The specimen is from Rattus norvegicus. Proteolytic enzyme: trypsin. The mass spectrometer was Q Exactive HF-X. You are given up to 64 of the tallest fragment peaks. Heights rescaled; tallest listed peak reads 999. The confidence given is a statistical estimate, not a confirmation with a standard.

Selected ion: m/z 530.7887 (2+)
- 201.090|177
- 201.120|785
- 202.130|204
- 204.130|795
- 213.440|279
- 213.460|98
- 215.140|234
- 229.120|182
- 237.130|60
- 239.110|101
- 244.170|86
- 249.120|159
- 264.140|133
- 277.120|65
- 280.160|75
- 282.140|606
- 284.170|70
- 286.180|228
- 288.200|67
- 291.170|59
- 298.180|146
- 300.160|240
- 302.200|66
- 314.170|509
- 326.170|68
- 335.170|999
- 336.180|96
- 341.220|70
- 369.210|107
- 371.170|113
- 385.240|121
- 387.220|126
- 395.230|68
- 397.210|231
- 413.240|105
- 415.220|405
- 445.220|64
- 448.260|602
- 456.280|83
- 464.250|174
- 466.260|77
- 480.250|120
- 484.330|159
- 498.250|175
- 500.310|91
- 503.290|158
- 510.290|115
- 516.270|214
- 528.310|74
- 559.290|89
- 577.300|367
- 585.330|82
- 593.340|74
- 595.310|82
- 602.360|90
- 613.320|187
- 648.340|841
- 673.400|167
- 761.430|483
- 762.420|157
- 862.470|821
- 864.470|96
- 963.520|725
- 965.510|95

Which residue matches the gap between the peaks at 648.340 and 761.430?
Gap 113.090: leucine or isoleucine (L/I), residue mass 113.084.

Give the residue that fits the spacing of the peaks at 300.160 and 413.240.
With a residue mass of 113.084, leucine or isoleucine (L/I) matches the gap of 113.080.

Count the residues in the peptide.
It has 10 residues.

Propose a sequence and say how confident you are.
1. PTTLAEIMGK: very strong, 99%

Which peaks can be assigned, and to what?
448.260 → y4+
577.300 → y5+
648.340 → y6+
761.430 → y7+
862.470 → y8+
963.520 → y9+
300.160 → b3+
413.240 → b4+
613.320 → b6+
559.290 → y5-H2O+
395.230 → b4-H2O+
595.310 → b6-H2O+
215.140 → internal TL
314.170 → internal LAE
415.220 → internal TLAE

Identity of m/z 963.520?
m/z 963.520 is due to y9+, that is, the last 9 residues (TTLAEIMGK), charge 1+.

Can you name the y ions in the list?
y4, y5, y6, y7, y8 and y9.

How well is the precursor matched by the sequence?
Error -0.6 ppm vs. calculated m/z 530.7890.

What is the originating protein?
UDP-glucuronosyltransferase 2B15 (Ugt2b15, P36511), residues 244 to 253; it is shared, with other genes numbering 1.